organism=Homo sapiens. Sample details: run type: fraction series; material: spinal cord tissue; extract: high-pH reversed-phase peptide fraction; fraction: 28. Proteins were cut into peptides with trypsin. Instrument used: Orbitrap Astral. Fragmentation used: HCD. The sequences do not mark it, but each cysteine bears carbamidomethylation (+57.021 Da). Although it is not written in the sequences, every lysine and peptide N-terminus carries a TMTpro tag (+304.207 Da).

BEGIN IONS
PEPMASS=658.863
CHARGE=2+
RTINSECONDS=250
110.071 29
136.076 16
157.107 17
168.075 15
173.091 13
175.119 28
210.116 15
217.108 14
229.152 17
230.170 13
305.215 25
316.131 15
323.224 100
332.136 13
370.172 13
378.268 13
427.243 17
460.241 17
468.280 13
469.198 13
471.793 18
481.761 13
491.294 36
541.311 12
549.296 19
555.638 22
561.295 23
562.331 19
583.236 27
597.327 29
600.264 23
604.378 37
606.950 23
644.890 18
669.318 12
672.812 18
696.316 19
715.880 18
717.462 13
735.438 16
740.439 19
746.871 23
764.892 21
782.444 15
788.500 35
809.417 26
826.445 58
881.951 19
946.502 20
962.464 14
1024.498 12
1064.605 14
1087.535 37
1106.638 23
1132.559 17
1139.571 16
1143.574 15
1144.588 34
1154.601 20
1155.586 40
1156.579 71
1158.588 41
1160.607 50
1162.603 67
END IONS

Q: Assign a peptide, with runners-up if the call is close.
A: WLLAHCGR
Estimated confidence: 95%

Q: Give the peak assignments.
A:
imm H: 110.071
y1-H2O: 157.107
y1: 175.119
cleaved tag: 305.215
b1: 491.294
y5-NH3: 583.236
y5: 600.264
b2: 604.378
b3: 717.462
b4: 788.500
y7-NH3: 809.417

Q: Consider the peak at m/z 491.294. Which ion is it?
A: The m/z 491.294 peak is b1, meaning the first residue (W), charge 1+.

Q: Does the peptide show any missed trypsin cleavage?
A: No missed sites.

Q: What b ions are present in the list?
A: b1, b2, b3 and b4.